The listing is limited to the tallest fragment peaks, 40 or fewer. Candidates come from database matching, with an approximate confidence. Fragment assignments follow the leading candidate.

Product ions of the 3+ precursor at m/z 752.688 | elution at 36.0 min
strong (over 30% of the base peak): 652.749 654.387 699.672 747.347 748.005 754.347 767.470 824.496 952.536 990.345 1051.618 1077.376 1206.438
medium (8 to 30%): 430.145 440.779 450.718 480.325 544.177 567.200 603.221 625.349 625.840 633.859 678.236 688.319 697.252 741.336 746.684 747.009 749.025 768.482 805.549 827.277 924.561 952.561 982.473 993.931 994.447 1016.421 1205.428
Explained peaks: 1077.38 y8, 1051.62 b10, 747.35 prec-NH3+++ isotope, 654.39 b6, 824.50 b8, 767.47 b7, 652.75 y10++, 990.35 y7, 747.01 prec-NH3+++, 952.56 b9, 633.86 b12++, 678.24 y5-H2O, 567.20 y4, 625.35 b12-NH3++, 603.22 y9++, 1205.43 y9, 827.28 y6, 746.68 prec-H2O+++, 982.47 b17++, 993.93 y17++, 480.33 b4, 430.15 y3
Sequences that fit:
1. IRPISSIGQVQSYMEHHC(cam)N - 99%
Calculated monoisotopic mass: 2255.0576 Da; Observed mass: 2255.042 Da; Order taken from the database: I1-R2, P3-I4, M14-E15, C18-N19

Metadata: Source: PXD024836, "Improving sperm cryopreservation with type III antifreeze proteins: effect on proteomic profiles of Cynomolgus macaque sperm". Sample conditions: organism: Macaca fascicularis; material: sperm. The sample was digested using trypsin. Analysis was carried out on timsTOF Pro.